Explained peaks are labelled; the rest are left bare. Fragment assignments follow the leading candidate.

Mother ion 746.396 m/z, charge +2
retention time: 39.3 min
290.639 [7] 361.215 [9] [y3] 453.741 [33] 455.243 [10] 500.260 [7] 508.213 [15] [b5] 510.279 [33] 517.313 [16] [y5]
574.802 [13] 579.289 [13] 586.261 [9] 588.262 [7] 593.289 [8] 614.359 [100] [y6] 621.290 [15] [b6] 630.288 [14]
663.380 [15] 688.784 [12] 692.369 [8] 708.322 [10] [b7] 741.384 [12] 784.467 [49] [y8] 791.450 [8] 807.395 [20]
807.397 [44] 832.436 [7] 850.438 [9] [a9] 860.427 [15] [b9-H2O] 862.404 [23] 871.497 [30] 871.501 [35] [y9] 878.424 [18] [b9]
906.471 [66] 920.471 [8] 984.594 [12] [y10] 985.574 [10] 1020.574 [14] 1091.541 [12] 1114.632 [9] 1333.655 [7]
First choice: GYSAELSGLPGVSVR
Confidence: 0.90
Mods: none
Chemical formula: C65H106N18O22
Explained intensity: 40%
Cleavages seen: 6 of 14
Source protein: ATP phosphoribosyltransferase (hisG, B8H5P6)
Stretches of unproven order: G1-E5, G8-L9, G11-V12, S13-R15

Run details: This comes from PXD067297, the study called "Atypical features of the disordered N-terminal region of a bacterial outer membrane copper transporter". The analysed material came from Caulobacter vibrioides NA1000. Cleavage enzyme: trypsin. The data come from timsTOF Pro.